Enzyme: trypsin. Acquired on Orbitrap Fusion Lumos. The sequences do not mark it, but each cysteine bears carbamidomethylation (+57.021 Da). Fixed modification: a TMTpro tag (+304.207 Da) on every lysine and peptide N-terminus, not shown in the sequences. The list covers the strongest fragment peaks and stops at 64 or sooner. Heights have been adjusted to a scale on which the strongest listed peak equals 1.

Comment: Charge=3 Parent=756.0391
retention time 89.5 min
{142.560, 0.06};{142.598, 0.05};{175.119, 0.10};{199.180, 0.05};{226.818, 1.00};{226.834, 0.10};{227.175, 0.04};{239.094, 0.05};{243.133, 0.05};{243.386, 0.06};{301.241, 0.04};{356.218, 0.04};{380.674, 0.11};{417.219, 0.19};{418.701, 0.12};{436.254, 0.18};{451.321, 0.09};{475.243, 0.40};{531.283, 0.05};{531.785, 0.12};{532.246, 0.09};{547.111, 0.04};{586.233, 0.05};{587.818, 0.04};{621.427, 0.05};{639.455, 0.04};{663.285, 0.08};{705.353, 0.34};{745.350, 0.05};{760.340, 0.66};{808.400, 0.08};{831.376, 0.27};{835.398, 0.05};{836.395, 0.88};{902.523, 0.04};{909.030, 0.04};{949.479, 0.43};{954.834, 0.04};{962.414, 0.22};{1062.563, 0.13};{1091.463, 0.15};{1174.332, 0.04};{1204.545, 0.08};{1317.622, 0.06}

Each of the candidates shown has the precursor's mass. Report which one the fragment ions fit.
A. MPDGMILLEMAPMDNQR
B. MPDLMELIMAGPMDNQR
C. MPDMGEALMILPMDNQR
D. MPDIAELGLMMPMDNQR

MPDGMILLEMAPMDNQR, candidate A. How many b and y ions match? 16 for A, 7 for B, 8 for C and 7 for D.

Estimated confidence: 99%
Explained peaks:
836.40: b5
760.34: y6
949.48: b6
705.35: b4
831.38: y7
962.41: y8
417.22: y3
436.25: b1
1091.46: y9
1062.56: b7
380.67: y6++
175.12: y1
532.25: y4
808.40: a5
1204.55: y10
663.29: y5
1317.62: y11
243.13: LE internal
199.18: IL-CO internal
356.22: LLE internal
227.18: IL internal